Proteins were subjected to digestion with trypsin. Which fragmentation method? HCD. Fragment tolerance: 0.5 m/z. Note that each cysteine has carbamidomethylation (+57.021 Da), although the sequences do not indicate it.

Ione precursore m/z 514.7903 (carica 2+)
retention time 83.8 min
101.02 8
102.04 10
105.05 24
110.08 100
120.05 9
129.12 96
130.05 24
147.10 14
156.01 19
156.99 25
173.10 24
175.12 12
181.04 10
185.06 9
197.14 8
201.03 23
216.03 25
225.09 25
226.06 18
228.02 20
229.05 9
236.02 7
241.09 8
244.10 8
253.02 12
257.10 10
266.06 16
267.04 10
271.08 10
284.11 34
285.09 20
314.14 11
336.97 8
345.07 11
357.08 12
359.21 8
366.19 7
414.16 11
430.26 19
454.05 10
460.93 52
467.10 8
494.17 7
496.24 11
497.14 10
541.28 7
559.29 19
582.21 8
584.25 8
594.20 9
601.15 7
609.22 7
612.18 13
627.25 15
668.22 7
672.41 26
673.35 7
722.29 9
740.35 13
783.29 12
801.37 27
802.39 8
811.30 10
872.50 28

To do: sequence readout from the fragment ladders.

The precursor, m/z 514.7903 with charge state 2+, has neutral mass 1027.566 Da.

y series, read from the C-terminus, starting from water plus a proton (19.018):
y1 175.12: +156.10 = R
y3 359.21: +184.09 = a mass that would fit A + L/I, or P + S
y4 430.26: +71.05 = A
y5 559.29: +129.03 = E
y6 672.41: +113.12 = L/I
y7 801.37: +128.96 = E
y8 872.50: +71.13 = A
Step from the final y ion to the whole peptide (MH+): 156.07 = a mass that would fit R, or G + V

Take a proton (1.007) as the start and read the b series from the N-terminus:
b 156.99: +155.98 = a mass that would fit R, or G + V
b 228.02: +71.03 = A
b 357.08: +129.06 = E

The steps fix {155.98}AELEA{184.09}R, where a mass stands for residues that they leave open. Mass does not tell L from I, so L stands for either.

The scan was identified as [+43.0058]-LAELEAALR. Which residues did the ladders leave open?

- [+43.0058]-L: calculated 156.090, observed 155.98
- AL: calculated 184.121, observed 184.09
The whole peptide comes to 1027.566 Da, against 1027.566 measured.

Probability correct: 85%
Marked peaks:
129.12,a1
156.99,b1
175.12,y1
228.02,b2
336.97,y6(2+)
357.08,b3
359.21,y3
430.26,y4
541.28,y5-H2O
559.29,y5
672.41,y6
673.35,y6+i
801.37,y7
802.39,y7+i
872.50,y8